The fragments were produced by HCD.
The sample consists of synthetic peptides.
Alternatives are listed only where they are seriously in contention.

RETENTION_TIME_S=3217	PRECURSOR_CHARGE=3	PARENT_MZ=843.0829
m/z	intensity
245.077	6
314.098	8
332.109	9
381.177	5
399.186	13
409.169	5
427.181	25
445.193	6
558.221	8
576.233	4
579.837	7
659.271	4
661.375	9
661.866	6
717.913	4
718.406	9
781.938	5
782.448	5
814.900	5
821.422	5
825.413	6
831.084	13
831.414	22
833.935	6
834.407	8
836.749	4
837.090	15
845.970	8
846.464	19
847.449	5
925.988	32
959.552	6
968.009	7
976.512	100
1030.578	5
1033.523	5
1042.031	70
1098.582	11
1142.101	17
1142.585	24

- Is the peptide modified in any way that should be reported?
  Yes, the peptide bears carbamidomethylation on C7.

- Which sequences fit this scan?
  EDSLMTC(+57.02)QQIYKALQEELTVK (99%)

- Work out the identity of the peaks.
  y16++: 976.512
y17++: 1042.031
y15++: 925.988
b4-H2O: 427.181
y7: 846.464
y19++: 1142.101
parent-H2O+++: 837.090
y18++: 1098.582
y11++: 661.375
b3: 332.109
y6: 718.406
b3-H2O: 314.098
b5-H2O: 558.221
y14++: 845.970
y10++: 579.837
y16-NH3++: 968.009
b4: 445.193
b2: 245.077
y17-NH3++: 1033.523
y9: 1030.578
y13++: 781.938
b6-H2O: 659.271
b5: 576.233
y12++: 717.913

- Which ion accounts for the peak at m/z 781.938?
  m/z 781.938 = y13++; the last 13 residues (QIYKALQEELTVK), charge 2+.

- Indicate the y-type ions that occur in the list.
  y6, y7, y9, y10, y11, y12, y13, y14, y15, y16, y17, y18 and y19.